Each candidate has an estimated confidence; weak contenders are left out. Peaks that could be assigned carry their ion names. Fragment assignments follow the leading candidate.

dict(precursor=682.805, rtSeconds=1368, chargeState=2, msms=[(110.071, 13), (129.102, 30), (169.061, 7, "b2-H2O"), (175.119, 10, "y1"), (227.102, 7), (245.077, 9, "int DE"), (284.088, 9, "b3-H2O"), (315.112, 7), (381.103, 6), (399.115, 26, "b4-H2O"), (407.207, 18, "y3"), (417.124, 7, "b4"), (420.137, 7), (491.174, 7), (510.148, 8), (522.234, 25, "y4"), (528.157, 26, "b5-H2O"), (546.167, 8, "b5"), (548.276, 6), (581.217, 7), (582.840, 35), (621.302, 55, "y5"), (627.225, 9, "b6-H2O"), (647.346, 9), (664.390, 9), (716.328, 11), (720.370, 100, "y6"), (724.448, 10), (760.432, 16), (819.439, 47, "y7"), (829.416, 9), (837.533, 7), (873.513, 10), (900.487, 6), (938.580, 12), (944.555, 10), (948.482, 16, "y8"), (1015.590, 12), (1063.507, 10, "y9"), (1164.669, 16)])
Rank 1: EGDDEVVVDTMR
Probability correct: 99%
Modified residues: none; Formula: C54H89N15O24S; Cleavages seen: 8 of 11; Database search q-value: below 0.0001; Taxon: Akkermansia muciniphila; Neutral mass: 1363.595 Da; Stretches of unproven order: E1-D3, T10-M11
Probable second peptide in the scan: KAPETLSLVHLR (2+), giving y6 724.448, y7 837.533, y8 938.580, y10 1164.669

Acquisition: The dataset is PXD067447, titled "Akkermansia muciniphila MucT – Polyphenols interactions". Sample origin: Akkermansia muciniphila ATCC BAA-835. Sample conditions: strain: MucT (ATCC BAA-835); material: cells; medium: basal medium; treatment: vehicle control; time: 12 h. The protein sample was treated with trypsin for digestion. Data were collected with HCD fragmentation on Orbitrap Exploris 480.